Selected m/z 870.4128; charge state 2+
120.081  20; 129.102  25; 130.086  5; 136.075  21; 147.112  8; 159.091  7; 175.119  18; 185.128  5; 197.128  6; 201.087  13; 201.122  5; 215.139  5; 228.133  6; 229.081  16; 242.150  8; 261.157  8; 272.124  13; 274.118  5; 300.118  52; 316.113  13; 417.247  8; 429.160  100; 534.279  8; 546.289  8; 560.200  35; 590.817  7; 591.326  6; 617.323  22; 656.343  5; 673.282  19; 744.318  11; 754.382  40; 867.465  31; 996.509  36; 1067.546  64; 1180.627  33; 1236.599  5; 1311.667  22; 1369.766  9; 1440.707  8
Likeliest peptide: (+42.01)-ADAEMLAELHAEIER (0.90)
Mods: acetylation on the N-terminus | Chemical formula: C73H118N20O27S | Calculated mass: 1738.8196 Da
Fragment assignments: {"175.12": "y1", "417.25": "y3", "546.29": "y4", "617.32": "y5", "754.38": "y6", "867.47": "y7", "996.51": "y8", "1067.55": "y9", "534.28": "y9 2+", "1180.63": "y10", "590.82": "y10 2+", "1311.67": "y11", "656.34": "y11 2+", "1440.71": "y12", "229.08": "b2", "300.12": "b3", "429.16": "b4", "560.20": "b5", "673.28": "b6", "744.32": "b7", "201.09": "a2", "272.12": "a3", "185.13": "LA internal", "316.11": "DAE internal"}

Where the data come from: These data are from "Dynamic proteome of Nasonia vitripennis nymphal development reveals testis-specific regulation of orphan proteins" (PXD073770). Organism: Nasonia vitripennis. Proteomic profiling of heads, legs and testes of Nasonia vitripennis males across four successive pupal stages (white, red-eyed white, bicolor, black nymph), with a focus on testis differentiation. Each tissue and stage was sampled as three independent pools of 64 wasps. Proteins were subjected to digestion with trypsin. Instrument used: Q Exactive HF.